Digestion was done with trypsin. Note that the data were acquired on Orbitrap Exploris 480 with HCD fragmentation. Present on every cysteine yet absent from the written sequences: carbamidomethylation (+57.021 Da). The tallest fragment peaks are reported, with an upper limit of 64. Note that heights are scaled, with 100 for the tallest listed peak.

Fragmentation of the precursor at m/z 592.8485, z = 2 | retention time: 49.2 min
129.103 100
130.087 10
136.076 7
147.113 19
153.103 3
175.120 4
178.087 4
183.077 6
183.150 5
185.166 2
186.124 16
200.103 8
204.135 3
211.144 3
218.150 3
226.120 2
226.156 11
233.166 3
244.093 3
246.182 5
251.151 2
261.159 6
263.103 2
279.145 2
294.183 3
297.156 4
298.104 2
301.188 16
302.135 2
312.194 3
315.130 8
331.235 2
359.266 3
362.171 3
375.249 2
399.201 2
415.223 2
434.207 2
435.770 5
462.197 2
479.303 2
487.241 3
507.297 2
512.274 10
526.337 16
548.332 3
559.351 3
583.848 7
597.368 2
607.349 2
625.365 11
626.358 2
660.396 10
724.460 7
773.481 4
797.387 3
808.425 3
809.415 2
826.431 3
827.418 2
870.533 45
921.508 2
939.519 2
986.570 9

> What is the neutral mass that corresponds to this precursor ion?
First m/z − 1.00728, then × 2: 1183.682 Da.

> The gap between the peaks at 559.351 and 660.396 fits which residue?
A difference of 101.045 is observed; it matches threonine (T), residue mass 101.048.

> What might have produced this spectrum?
EGKPITAELVK [high, 99%]

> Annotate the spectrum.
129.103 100 y1-H2O
130.087 10 y1-NH3
136.076 7 ?
147.113 19 y1
153.103 3 ?
175.120 4 ?
178.087 4 ?
183.077 6 ?
183.150 5 ?
185.166 2 ?
186.124 16 ?
200.103 8 ?
204.135 3 ?
211.144 3 ?
218.150 3 ?
226.120 2 ?
226.156 11 ?
233.166 3 ?
244.093 3 ?
246.182 5 y2
251.151 2 ?
261.159 6 ?
263.103 2 ?
279.145 2 ?
294.183 3 int PIT-H2O
297.156 4 b3-H2O
298.104 2 ?
301.188 16 ?
302.135 2 int TAE
312.194 3 int PIT
315.130 8 ?
331.235 2 ?
359.266 3 y3
362.171 3 ?
375.249 2 ?
399.201 2 ?
415.223 2 int ITAE
434.207 2 ?
435.770 5 y8++
462.197 2 ?
479.303 2 ?
487.241 3 ?
507.297 2 b5-H2O
512.274 10 int PITAE
526.337 16 ?
548.332 3 ?
559.351 3 y5
583.848 7 precursor-H2O++
597.368 2 ?
607.349 2 ?
625.365 11 ?
626.358 2 b6
660.396 10 y6
724.460 7 ?
773.481 4 y7
797.387 3 ?
808.425 3 b8-H2O
809.415 2 b8-NH3
826.431 3 b8
827.418 2 ?
870.533 45 y8
921.508 2 b9-H2O
939.519 2 b9
986.570 9 ?

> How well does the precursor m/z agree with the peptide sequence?
Error +1.0 ppm vs. calculated m/z 592.8479.

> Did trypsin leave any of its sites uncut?
No site was missed.